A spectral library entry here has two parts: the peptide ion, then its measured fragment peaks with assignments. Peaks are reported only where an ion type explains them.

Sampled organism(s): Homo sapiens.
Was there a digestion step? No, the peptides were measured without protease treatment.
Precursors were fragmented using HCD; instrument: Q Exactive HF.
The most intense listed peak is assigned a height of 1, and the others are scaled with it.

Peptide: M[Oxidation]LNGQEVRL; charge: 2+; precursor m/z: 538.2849
```
86.097=1.000 "imm L/I"
233.132=0.903 "a2"
815.438=0.678 "y7"
701.396=0.338 "y6"
261.128=0.229 "b2"
132.102=0.214 "y1"
288.203=0.188 "y2"
387.272=0.172 "y3"
84.045=0.153 "imm E-18"
197.129=0.129 "b2-64"
102.056=0.126 "imm E"
516.314=0.126 "y4"
506.280=0.122 "precursor-64^2"
798.410=0.118 "y7-17"
101.072=0.117 "imm Q"
928.520=0.072 "y8"
375.170=0.071 "b3"
87.056=0.068 "imm N"
311.173=0.065 "b3-64"
644.373=0.060 "y5"
```
Match confidence: very strong